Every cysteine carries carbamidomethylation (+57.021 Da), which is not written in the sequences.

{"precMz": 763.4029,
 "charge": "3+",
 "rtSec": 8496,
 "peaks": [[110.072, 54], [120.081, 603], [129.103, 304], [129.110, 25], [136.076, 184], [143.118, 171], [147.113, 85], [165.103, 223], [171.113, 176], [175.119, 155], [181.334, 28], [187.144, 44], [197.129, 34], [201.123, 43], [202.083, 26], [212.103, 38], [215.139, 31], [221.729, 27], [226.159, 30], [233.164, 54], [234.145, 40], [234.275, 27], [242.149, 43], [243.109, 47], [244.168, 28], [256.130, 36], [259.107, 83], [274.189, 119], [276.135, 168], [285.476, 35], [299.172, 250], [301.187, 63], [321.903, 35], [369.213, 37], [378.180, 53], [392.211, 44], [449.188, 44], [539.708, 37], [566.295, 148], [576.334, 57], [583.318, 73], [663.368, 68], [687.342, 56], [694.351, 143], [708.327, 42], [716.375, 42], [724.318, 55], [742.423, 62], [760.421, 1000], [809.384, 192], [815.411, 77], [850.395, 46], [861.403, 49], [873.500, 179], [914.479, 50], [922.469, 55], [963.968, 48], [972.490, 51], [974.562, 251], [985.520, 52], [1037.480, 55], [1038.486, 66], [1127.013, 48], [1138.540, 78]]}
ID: AVQLM[Oxidation]QQVASNGATLPSALSASK (99%)
Modified residues: oxidation on M5
Molecular formula: C96H166N28O34S
Monoisotopic mass: 2287.1842 Da
Cleavages seen: 13 of 22
Protein: BAR/IMD domain-containing adapter protein 2 (BAIAP2, Q9UQB8)
Taxon: Homo sapiens
Measured neutral mass: 2287.187 Da
Stretches of unproven order: A1-V2, L4-Q7, S10-A13, A18-L19, S20-A21
Labelled peaks: [(760.421, "y8"), (129.103, "y1-H2O"), (974.562, "y10"), (299.172, "b3"), (873.500, "y9"), (171.113, "b2"), (143.118, "a2"), (147.113, "y1"), (259.107, "int SNG"), (815.411, "b7"), (663.368, "y7"), (576.334, "y6"), (985.520, "b9"), (914.479, "b8"), (243.109, "int NGA"), (392.211, "y4"), (234.145, "y2"), (369.213, "int LPSA"), (256.130, "int PSA")]

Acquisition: The biological material was derived from Homo sapiens. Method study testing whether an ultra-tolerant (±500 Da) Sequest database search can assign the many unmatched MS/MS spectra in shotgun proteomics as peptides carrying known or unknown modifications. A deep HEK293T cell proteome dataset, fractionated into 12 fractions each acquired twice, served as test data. For digestion, trypsin was used. Fragmentation method: HCD.